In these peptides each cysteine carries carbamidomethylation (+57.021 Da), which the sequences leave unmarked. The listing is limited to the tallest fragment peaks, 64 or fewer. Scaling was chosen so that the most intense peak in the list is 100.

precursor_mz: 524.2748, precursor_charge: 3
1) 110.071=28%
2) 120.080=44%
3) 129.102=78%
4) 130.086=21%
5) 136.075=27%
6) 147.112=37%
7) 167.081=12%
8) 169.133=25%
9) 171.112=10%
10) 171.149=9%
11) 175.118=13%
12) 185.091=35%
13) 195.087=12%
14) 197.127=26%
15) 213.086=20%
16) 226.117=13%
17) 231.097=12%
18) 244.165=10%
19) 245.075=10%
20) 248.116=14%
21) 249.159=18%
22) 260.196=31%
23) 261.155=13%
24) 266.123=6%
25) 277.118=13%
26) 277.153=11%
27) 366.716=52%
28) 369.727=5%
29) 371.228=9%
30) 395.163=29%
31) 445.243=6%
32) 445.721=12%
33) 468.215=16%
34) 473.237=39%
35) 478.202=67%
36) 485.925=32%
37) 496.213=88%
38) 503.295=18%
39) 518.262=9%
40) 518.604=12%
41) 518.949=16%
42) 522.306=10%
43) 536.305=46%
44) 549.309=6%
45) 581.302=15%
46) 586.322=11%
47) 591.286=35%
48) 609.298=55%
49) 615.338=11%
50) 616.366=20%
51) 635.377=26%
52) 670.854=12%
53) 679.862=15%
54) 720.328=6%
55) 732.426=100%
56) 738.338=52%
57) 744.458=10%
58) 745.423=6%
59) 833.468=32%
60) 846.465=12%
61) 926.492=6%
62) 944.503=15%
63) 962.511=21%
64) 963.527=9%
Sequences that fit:
#1 HGAETIETPVFELK, high, 99%
Chemical formula: C71H111N17O23
Monoisotopic mass: 1569.8039 Da
Error: -0.8 ppm
Explained intensity: 75%
Cleavages seen: 11 of 13
Precursor neutral mass: 1569.803 Da
Cleavage: one end was not made by the enzyme
Stretches of unproven order: H1-G2, F11-E12
Peak labels: 732.426: y6 | 496.213: b5 | 129.102: y1-H2O | 478.202: b5-H2O | 609.298: b6 | 366.716: y6^2 | 738.338: b7 | 536.305: y4 | 120.080: immonium F | 473.237: int PVFE | 147.112: y1 | 591.286: b6-H2O | 833.468: y7 | 260.196: y2 | 395.163: b4 | 110.071: immonium H | 197.127: int PV | 635.377: y5 | 169.133: int PV-CO | 130.086: y1-NH3 | 962.511: y8 | 213.086: int ET-H2O | 468.215: a5 | 679.862: y12-H2O^2 | 944.503: y8-H2O | 581.302: a6 | 248.116: b3-H2O | 277.118: int FE | 231.097: int ET | 195.087: b2 | 586.322: int PVFEL | 518.262: b10^2 | 371.228: y3-H2O | 266.123: b3 | 720.328: b7-H2O | 445.243: int TPVF

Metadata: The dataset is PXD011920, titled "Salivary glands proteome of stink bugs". Comparative proteomics of salivary glands from two phytophagous stink bugs, the invasive brown marmorated stink bug and the native southern green stink bug, to characterise salivary proteins potentially involved in plant-insect interactions. Salivary glands were dissected from mature females of each species and analysed by LC-MS/MS. Digested with trypsin. MS used: Q Exactive Plus.